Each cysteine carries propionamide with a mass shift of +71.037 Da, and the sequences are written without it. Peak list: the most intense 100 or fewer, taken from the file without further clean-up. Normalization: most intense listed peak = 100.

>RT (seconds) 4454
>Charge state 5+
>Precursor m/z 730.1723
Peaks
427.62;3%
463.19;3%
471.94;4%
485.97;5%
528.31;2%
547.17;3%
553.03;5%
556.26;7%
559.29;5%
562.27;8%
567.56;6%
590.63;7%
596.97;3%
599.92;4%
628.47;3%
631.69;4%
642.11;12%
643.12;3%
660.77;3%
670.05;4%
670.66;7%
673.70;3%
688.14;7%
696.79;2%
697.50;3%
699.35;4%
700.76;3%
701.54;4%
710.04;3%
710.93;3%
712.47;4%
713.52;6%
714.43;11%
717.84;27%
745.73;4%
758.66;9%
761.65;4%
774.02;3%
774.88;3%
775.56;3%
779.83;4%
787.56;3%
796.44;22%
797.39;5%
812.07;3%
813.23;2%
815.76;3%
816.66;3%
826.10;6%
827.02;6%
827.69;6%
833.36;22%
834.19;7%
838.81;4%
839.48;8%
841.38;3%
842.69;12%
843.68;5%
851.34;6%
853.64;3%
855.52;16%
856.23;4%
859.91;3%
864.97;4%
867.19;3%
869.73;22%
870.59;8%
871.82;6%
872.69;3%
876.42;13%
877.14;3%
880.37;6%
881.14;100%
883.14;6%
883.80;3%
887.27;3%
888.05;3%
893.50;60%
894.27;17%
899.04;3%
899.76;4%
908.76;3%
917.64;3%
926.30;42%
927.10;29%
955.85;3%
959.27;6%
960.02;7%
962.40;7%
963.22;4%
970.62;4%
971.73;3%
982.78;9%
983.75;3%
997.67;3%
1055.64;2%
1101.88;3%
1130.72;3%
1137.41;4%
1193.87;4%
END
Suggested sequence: KTLGKEDVVYQLATHILSEEVTHEEM[+15.9949]FENLK 0.99
Modifications: oxidation on M26; Elemental formula: C161H256N40O54S; Error: +0.4 ppm; Residues whose order the peaks leave open: K1-V9, Y10-Q11, A13-H15, S18-K31
Fragment annotation:
- y14++, 869.73
- y16++, 982.78
- y19+++, 758.66
- y20+++, 796.44
- y22+++, 893.50
- b9+, 970.62
- b15++, 842.69
- b15+++, 562.27
- y7+ or y15++, 926.30
- b9+ isotope, 971.73

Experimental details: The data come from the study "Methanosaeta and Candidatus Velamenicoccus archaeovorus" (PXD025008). Experimental condition: run type: fraction series; organism: Methanosaeta and Candidatus Velamenicoccus archaeovorus (enrichment culture); material: cells; medium: methanogenic medium with limonene as carbon source; fraction: gel slice 10. The proteins had been digested by trypsin. Tandem mass spectra were obtained on LTQ Orbitrap Velos by means of CID fragmentation. The fragment scans are low resolution (about ±0.5 m/z).